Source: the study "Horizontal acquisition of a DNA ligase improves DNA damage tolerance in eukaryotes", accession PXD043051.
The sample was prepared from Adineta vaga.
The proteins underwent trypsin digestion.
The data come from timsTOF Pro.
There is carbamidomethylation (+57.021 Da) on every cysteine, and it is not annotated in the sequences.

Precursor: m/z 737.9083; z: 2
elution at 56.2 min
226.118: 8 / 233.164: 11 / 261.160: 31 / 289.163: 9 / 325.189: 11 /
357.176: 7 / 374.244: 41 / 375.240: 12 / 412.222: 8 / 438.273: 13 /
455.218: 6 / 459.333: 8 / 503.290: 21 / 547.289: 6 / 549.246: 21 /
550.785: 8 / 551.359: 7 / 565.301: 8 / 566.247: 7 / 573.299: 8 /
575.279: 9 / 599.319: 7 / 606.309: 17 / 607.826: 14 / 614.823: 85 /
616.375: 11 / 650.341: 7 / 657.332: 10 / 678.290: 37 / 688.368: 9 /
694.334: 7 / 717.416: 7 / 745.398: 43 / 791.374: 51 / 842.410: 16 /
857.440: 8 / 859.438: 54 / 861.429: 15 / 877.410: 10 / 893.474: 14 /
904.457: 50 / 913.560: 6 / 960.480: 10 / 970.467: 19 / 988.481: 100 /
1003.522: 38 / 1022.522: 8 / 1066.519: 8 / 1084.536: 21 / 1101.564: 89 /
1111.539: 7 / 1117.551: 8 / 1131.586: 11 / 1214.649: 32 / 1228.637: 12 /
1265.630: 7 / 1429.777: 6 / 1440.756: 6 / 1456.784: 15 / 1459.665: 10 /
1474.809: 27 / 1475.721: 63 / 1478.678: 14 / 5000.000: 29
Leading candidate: LFLLENNQQSIR
Estimated confidence: 0.99
Lower-ranked matches: none in contention
Chemical formula: C65H107N19O20
Calculated monoisotopic mass: 1473.7940 Da
Backbone bonds with an ion: 6 of 11
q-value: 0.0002
Neutral mass: 1473.802 Da
Order not fixed by the main ion series: L1-F2, N7-Q8, Q9-R12
Annotation: 233.164 (a2), 261.160 (b2), 357.176 (int LEN), 374.244 (b3), 503.290 (y4), 599.319 (y10-NH3++), 607.826 (y10++), 616.375 (b5), 745.398 (y6), 842.410 (y7-NH3), 859.438 (y7), 970.467 (y8-H2O), 988.481 (y8), 1084.536 (y9-NH3), 1101.564 (y9), 1214.649 (y10), 1474.809 (prec)